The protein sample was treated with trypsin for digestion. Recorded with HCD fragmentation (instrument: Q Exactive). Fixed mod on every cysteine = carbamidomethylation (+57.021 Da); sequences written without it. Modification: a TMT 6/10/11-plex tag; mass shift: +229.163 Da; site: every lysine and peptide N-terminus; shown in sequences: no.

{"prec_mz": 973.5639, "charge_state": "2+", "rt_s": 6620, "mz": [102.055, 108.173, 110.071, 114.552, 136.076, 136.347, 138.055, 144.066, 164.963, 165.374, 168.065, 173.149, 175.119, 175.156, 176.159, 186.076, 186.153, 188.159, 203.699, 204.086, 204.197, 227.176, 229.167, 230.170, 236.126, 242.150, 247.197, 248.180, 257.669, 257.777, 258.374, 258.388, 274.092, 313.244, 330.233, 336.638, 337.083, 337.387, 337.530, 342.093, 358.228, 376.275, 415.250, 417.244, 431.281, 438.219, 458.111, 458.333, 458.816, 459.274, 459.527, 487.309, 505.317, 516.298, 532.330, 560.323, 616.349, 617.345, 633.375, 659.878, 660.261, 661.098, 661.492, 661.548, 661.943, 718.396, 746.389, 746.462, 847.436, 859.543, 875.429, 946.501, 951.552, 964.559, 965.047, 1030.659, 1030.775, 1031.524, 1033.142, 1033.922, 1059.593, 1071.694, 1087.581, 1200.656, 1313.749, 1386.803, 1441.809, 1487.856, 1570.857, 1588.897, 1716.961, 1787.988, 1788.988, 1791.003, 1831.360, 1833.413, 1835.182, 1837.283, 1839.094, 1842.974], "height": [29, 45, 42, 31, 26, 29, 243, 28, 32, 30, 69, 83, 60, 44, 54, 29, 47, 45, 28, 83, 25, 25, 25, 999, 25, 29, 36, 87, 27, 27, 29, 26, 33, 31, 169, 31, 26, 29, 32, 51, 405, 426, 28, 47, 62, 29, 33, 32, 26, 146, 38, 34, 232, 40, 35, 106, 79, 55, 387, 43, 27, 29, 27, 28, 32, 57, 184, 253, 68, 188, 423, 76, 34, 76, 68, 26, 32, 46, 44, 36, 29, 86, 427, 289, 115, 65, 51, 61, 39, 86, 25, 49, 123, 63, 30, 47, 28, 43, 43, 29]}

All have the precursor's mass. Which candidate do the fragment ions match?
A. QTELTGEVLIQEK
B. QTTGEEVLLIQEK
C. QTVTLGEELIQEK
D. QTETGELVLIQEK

Best fit: B

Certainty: secure
Interpreted peaks:
102.06: immonium E
227.18: internal LL
230.17: cleaved tag
242.15: internal IQ
330.23: a1
358.23: b1
376.28: y1
431.28: a2
459.27: b2
487.31: y2-H2O
505.32: y2
532.33: a3
560.32: b3
616.35: y3-NH3
617.35: b4
633.38: y3
718.40: a5
746.39: b5
746.46: y4
847.44: a6
859.54: y5
875.43: b6
964.56: precursor-H2O 2+
965.05: precursor-NH3 2+
1059.59: a8
1071.69: y7
1087.58: b8
1200.66: b9
1313.75: b10
1386.80: y10
1441.81: b11
1487.86: y11
1570.86: b12
1588.90: y12